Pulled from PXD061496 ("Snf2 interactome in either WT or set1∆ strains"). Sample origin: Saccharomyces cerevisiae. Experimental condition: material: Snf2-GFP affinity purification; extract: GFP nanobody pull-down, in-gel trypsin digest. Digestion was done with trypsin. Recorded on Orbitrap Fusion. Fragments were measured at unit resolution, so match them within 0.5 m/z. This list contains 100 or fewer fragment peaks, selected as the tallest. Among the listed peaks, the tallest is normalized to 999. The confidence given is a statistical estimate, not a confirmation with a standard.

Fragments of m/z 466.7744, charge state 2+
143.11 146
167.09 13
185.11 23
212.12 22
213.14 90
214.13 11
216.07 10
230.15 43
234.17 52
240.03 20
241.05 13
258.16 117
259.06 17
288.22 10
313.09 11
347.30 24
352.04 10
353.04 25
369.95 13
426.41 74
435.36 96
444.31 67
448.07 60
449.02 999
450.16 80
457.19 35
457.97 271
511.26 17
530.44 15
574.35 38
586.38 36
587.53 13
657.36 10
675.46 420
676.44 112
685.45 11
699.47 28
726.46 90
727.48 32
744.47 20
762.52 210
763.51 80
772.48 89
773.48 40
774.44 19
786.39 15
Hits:
#1 [Carbamidomethyl]-LSTNLISK: likely
Observed mass: 931.534 Da
Identified fragments:
675.46	y6
457.97	prec-H2O^2
762.52	y7
143.11	a1
258.16	b2
676.44	y6+i
763.51	y7+i
234.17	y2
230.15	a2
574.35	y5
586.38	b5
699.47	b6
347.30	y3
587.53	b5+i